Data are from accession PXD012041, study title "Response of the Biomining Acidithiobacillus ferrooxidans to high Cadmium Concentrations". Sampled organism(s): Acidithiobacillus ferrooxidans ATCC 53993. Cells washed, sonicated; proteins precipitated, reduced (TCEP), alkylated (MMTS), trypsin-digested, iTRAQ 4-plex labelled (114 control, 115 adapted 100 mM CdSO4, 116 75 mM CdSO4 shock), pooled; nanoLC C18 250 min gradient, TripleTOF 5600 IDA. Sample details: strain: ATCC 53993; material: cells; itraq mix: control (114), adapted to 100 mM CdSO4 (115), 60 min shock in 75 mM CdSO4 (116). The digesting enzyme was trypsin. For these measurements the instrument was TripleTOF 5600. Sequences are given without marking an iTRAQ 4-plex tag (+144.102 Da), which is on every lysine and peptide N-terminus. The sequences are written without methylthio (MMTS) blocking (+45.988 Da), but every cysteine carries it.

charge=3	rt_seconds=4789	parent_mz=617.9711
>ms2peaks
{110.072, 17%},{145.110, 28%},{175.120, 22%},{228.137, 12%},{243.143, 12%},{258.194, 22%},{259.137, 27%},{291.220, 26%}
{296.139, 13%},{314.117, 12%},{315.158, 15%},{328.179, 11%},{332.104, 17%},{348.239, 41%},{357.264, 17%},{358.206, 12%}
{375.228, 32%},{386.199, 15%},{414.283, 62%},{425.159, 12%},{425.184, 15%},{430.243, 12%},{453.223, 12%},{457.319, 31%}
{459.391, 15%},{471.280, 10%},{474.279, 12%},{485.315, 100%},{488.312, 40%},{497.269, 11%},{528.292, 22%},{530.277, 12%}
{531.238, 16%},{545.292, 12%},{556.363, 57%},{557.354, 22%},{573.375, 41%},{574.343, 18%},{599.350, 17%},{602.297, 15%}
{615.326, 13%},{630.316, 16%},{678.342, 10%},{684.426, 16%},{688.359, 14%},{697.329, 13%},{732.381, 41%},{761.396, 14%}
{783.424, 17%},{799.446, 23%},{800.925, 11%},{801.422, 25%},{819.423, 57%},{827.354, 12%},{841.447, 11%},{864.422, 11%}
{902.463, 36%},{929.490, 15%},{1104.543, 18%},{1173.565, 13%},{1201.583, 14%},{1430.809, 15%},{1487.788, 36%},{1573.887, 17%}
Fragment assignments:
* 175.120 = y1
* 375.228 = y3
* 488.312 = y4
* 732.381 = y6
* 819.423 = y7
* 258.194 = b1
* 357.264 = b2
* 414.283 = b3
* 485.315 = b4
* 556.363 = b5
* 684.426 = b6
* 799.446 = b7
* 259.137 = y2-NH3
* 358.206 = y3-NH3
* 599.350 = y5-H2O
* 801.422 = y7-H2O
* 902.463 = y8-CH4SO
* 145.110 = cleaved tag
Possible identities:
1. LVGAAQDSM(ox)SDEIVTR, probability 0.99
Mods: oxidation on M9
Calculated mass: 1850.9166 Da
Share of listed intensity explained: 46%
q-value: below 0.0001
Order taken from the database: S8-M9, D11-E12, V14-T15